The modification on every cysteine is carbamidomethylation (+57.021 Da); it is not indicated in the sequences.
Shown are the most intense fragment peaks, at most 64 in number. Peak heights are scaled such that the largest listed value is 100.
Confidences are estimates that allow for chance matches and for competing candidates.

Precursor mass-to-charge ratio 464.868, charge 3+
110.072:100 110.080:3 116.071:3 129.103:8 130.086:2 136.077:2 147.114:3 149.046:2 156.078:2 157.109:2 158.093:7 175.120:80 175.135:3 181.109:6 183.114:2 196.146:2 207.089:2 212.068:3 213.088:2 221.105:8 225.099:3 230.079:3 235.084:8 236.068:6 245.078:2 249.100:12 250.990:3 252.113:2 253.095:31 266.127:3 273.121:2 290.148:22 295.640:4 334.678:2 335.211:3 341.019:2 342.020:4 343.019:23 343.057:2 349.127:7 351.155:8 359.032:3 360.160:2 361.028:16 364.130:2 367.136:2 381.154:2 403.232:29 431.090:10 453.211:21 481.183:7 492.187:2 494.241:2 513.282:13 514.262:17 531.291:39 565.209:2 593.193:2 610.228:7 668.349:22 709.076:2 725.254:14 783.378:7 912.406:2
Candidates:
1. HDNNEDHQLDR (prob. 99%)
Modifications: none | Theoretical neutral mass: 1391.5814 Da | Backbone bonds with an ion: 9 of 10 | Protein match: RING finger and CHY zinc finger domain-containing protein 1 (RCHY1, Q96PM5) | Species: Homo sapiens | Neutral mass: 1391.582 Da | Order not fixed by the main ion series: H1-D2
Fragment annotation:
110.072  imm H
157.109  y1-H2O
158.093  y1-NH3
175.120  y1
225.099  a2
230.079  internal DN
235.084  b2-H2O
245.078  internal ED
253.095  b2
266.127  internal HQ
273.121  y2-NH3
290.148  y2
334.678  y5++
349.127  b3-H2O
367.136  b3
381.154  internal DHQ
403.232  y3
481.183  b4
494.241  internal DHQL
513.282  y4-H2O
514.262  y4-NH3
531.291  y4
593.193  b5-NH3
610.228  b5
668.349  y5
725.254  b6
783.378  y6
912.406  y7

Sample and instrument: The sample is from Homo sapiens. The fragments were produced by HCD.